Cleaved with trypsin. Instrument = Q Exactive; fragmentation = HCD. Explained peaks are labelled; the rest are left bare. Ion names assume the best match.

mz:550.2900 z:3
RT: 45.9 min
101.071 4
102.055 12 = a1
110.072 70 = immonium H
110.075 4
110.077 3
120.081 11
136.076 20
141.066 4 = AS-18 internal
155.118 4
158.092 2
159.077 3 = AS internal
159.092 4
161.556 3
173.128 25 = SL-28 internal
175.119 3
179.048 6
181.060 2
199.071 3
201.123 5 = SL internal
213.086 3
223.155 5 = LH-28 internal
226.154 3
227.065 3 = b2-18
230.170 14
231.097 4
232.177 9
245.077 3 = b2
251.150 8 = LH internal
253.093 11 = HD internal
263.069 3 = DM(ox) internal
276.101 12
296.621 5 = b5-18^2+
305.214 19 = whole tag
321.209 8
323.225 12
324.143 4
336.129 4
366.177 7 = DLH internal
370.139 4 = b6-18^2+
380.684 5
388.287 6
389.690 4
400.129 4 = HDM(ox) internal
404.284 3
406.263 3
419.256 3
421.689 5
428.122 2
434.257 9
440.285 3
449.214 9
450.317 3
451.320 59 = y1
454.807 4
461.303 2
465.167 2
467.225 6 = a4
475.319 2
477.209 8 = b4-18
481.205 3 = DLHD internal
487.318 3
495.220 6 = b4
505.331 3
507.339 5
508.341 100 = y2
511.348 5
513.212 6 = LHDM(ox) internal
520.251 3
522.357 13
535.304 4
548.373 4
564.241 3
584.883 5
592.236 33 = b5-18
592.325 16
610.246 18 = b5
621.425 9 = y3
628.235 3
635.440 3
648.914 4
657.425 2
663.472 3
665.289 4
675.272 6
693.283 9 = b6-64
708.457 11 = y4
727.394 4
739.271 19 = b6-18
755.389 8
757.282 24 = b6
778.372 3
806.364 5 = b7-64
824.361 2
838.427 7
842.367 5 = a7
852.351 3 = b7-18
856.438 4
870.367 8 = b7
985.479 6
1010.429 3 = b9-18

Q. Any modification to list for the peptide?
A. Yes, it has oxidation on M6 and a TMTpro tag on K12.

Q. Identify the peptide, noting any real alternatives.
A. EDLHDM(ox)LASLGK(tmtpro) (confidence 99%)

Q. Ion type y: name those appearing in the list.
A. y1, y2, y3 and y4.